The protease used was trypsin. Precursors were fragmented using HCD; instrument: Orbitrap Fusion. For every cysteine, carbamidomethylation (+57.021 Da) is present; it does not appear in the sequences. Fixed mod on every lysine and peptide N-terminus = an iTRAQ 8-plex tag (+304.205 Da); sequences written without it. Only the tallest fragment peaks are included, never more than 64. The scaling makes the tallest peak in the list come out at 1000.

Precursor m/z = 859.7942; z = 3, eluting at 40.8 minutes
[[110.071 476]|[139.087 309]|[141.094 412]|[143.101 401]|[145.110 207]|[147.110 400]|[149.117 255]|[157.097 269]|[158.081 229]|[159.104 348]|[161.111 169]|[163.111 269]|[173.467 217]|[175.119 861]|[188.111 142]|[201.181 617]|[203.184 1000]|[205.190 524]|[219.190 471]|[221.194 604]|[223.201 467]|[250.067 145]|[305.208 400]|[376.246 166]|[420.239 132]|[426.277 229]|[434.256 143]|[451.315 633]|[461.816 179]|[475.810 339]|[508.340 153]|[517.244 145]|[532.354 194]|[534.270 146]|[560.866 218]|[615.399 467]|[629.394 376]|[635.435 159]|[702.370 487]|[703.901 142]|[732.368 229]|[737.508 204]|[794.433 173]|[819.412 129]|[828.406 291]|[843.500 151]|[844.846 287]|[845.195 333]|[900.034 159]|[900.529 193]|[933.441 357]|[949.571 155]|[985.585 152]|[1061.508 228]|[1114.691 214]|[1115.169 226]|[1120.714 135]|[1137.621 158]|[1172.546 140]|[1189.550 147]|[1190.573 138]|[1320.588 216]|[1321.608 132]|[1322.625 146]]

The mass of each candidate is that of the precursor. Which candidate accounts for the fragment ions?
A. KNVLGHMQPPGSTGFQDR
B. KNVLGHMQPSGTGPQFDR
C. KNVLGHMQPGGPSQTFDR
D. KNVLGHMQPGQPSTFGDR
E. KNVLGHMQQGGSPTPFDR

Option E.

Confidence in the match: almost certain
Interpreted peaks:
175.12  y1
110.07  immonium H
629.39  b6^2+
933.44  y9
475.81  b3^2+
426.28  b2^2+
732.37  y6
1061.51  y10
560.87  b5^2+
1320.59  y12
737.51  b1
532.35  b4^2+
1189.55  y11
534.27  y4
517.24  y4-NH3
1172.55  y11-NH3
1120.71  b5
819.41  y7